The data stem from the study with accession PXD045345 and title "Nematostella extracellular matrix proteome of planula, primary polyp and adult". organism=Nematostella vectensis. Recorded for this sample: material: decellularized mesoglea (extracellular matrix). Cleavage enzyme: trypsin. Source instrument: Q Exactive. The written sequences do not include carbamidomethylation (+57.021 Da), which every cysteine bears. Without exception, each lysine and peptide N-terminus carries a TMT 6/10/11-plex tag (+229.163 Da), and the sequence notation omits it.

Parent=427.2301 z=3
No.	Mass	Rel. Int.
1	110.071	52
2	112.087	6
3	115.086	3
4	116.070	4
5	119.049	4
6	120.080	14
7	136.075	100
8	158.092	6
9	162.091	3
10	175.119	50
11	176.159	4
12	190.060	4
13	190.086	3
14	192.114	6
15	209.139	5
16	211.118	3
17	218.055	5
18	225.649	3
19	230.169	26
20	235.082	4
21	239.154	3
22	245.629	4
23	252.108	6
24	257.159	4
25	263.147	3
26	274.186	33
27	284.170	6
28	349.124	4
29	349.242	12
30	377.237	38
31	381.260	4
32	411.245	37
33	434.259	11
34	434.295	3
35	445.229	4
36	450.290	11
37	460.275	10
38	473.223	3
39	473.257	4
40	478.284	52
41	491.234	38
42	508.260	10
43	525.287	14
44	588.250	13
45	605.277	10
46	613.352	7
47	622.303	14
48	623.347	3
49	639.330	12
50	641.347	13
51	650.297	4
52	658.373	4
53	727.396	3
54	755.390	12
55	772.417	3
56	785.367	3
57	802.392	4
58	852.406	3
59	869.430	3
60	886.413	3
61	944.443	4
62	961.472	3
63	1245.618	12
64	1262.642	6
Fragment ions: 175.12 [y1] | 274.19 [y2] | 411.25 [y3] | 525.29 [y4] | 263.15 [y4++] | 639.33 [y5] | 802.39 [y6] | 377.24 [b1] | 478.28 [b2] | 641.35 [b3] | 755.39 [b4] | 869.43 [b5] | 158.09 [y1-NH3] | 257.16 [y2-NH3] | 508.26 [y4-NH3] | 622.30 [y5-NH3] | 785.37 [y6-NH3] | 886.41 [y7-NH3] | 460.28 [b2-H2O] | 852.41 [b5-NH3] | 349.24 [a1] | 450.29 [a2] | 613.35 [a3] | 727.40 [a4] | 252.11 [internal NH] | 110.07 [H immonium] | 112.09 [R-NH3 immonium] | 120.08 [F immonium] | 136.08 [Y immonium] | 230.17 [cleaved tag]
Possible sequences: {"FTYNNHVR": "99%"}
Mods: only the fixed ones
Precursor mass error: +1.0 ppm
Share of listed intensity explained: 74%
Bonds covered: 7 of 7
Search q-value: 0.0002
From protein: Gamma-butyrobetaine dioxygenase (NEMVEDRAFT_v1g243354, A7S7D2)
Residues: 332-339
Organism: Nematostella vectensis